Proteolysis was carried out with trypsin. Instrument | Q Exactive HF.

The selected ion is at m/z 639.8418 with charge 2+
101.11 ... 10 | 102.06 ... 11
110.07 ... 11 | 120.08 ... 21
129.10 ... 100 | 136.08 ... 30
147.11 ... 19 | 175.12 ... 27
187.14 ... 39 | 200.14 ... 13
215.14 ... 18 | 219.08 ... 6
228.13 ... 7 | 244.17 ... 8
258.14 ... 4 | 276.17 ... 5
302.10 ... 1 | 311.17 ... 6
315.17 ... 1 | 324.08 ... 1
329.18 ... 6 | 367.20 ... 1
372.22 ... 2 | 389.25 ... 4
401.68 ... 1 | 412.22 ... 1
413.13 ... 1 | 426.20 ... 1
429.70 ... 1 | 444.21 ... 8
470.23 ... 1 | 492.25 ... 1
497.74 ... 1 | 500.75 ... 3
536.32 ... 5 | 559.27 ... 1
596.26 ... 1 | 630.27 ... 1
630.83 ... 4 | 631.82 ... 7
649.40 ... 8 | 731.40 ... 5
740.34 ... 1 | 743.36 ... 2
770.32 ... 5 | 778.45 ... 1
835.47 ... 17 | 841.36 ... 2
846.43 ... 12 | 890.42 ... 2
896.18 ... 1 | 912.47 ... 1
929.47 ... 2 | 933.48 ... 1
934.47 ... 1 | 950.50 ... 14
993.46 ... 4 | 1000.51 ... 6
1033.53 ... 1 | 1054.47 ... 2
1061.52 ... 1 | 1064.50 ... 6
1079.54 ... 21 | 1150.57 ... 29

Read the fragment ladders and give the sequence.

Precursor neutral mass is 1277.669 Da (m/z 639.8418, charge state 2+).

y series, reading in from the C-terminus, initial value water plus a proton (19.018):
y1 175.12: +156.10 = R
y2 276.17: +101.05 = T
y3 389.25: +113.08 = L/I
y4 536.32: +147.07 = F
y5 649.40: +113.08 = L/I
y6 778.45: +129.05 = E
y7 835.47: +57.02 = G
y8 950.50: +115.03 = D
y9 1079.54: +129.04 = E
y10 1150.57: +71.03 = A
MH+ - last y ion: 128.11 = K

In the b series, reading runs from the N-terminus and begins at a proton (1.007):
b2 200.14: +199.13 = tentatively A + K, order unknown
b3 329.18: +129.04 = E
b4 444.21: +115.03 = D
b 630.27: +186.06 = tentatively W, or A + D, or E + G, order unknown
b 743.36: +113.09 = L/I
b 890.42: +147.06 = F
Gap between the last b ion and the whole peptide (MH+, less water): 370.25 = an unresolved gap

matched_peptide = KAEDGELFITR; calculated_mass = 1277.662 Da. Telling L from I takes more than these masses.

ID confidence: firm
Labelled peaks: 101.11 = a1, 102.06 = E immonium, 120.08 = F immonium, 175.12 = y1, 200.14 = b2, 276.17 = y2, 302.10 = int(EDG), 311.17 = b3-H2O, 329.18 = b3, 372.22 = y3-NH3, 389.25 = y3, 426.20 = b4-H2O, 444.21 = b4, 536.32 = y4, 630.27 = b6, 630.83 = parent-H2O^2+, 649.40 = y5, 743.36 = b7, 778.45 = y6, 835.47 = y7, 890.42 = b8, 950.50 = y8, 1061.52 = y9-H2O, 1079.54 = y9, 1150.57 = y10